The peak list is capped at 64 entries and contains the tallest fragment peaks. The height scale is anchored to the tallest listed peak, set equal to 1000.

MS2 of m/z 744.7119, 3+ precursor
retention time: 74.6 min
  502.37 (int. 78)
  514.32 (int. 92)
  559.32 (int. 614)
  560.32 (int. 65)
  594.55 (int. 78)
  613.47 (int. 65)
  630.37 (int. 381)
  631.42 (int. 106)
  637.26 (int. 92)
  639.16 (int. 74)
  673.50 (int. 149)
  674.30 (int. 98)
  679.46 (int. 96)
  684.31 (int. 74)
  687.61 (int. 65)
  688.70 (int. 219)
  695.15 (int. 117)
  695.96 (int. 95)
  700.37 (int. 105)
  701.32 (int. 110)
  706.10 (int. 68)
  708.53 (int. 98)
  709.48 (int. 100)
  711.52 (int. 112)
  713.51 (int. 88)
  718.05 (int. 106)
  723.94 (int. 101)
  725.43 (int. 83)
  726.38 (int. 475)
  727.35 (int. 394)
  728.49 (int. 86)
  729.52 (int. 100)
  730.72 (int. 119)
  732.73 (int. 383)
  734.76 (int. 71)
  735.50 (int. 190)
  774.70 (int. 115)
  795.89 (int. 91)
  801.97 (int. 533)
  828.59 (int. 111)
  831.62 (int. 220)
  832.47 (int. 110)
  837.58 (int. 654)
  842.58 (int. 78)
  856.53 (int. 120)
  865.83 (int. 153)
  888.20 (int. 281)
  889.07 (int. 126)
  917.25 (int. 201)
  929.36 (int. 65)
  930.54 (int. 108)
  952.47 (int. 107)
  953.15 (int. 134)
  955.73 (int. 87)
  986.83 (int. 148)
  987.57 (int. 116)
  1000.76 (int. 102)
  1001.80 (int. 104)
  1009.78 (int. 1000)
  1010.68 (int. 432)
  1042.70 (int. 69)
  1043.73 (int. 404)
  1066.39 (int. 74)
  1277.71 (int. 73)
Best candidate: TQDDEVGDGTTTAVVIAGELLK
Match confidence: 90%
Mods: none | Molecular formula: C94H158N24O38 | Calculated monoisotopic mass: 2231.1169 Da | Precursor mass error: -1.4 ppm | Matched intensity: 39% | Bonds covered: 9 of 21 | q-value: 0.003 | Precursor neutral mass: 2231.114 Da | Order not fixed by the main ion series: Q2-G9, T10-V14, V15-I16
Annotation:
* 502.37 = y(4)
* 559.32 = y(5)
* 613.47 = y(6)-NH3
* 630.37 = y(6)
* 631.42 = y(6) iso1
* 637.26 = b(13)-H2O^2
* 725.43 = y(7)-H2O
* 726.38 = y(7)-NH3
* 801.97 = b(16)^2
* 828.59 = b(17)-H2O^2
* 837.58 = b(17)^2
* 842.58 = y(8)
* 865.83 = b(18)^2
* 917.25 = b(9)
* 930.54 = b(19)^2
* 986.83 = b(20)^2
* 1043.73 = b(21)^2
* 1066.39 = y(21)^2

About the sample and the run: Conditions of this sample: run type: fraction series; organism: Methanosaeta and Candidatus Velamenicoccus archaeovorus (enrichment culture); material: cells; medium: methanogenic medium with limonene as carbon source; fraction: gel slice 02. Proteolysis was carried out with trypsin. Instrument and fragmentation method: LTQ Orbitrap Velos, CID. Fragment m/z values are accurate only to about 0.5.